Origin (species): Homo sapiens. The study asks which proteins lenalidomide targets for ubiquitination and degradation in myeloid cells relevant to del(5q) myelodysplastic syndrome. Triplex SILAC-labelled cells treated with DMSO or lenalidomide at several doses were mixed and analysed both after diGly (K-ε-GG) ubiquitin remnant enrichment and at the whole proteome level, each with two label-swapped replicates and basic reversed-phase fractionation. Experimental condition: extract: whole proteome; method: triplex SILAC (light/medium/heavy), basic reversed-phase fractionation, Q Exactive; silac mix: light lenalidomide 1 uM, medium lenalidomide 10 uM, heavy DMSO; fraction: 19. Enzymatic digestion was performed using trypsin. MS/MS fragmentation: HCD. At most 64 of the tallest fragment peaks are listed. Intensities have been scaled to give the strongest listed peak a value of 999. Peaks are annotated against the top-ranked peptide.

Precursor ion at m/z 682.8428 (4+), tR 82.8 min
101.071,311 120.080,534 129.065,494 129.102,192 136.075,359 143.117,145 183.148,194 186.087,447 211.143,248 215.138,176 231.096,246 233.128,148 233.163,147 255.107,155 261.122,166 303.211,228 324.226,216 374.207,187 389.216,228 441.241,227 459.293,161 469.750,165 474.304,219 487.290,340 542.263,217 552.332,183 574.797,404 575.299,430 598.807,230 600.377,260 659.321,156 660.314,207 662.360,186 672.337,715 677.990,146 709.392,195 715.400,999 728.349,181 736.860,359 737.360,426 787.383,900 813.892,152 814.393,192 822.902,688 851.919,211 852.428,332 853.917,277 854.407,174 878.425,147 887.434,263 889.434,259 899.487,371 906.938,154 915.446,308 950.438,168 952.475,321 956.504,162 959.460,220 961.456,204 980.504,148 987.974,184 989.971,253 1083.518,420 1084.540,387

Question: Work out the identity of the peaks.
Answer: Q immonium at 101.071, F immonium at 120.080, y1-18 at 129.102, Y immonium at 136.075, int. PL-28 at 183.148, int. GQ at 186.087, int. PL at 211.143, int. TE at 231.096, a2 at 233.128, b2 at 261.122, y2 at 303.211, int. PLI at 324.226, b3 at 374.207, a4 at 459.293, b4 at 487.290, y8^2 at 542.263, int. PLIID at 552.332, y9^2 at 598.807, b5 at 600.377, y10^2 at 672.337, y5 at 709.392, b6 at 715.400, y11-17^2 at 728.349, y11^2 at 736.860, y11^2+i at 737.360, y12^2 at 787.383, y13-18^2 at 813.892, y13-17^2 at 814.393, y13^2 at 822.902, y14-17^2 at 878.425, b8 at 899.487, y15-17^2 at 906.938, y15^2 at 915.446, y16-17^2 at 950.438, y7 at 952.475, b9 at 956.504, y8 at 1083.518

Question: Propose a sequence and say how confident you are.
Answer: YPLIIDPSGQATEFIMNEYKDRK
Confidence: 0.99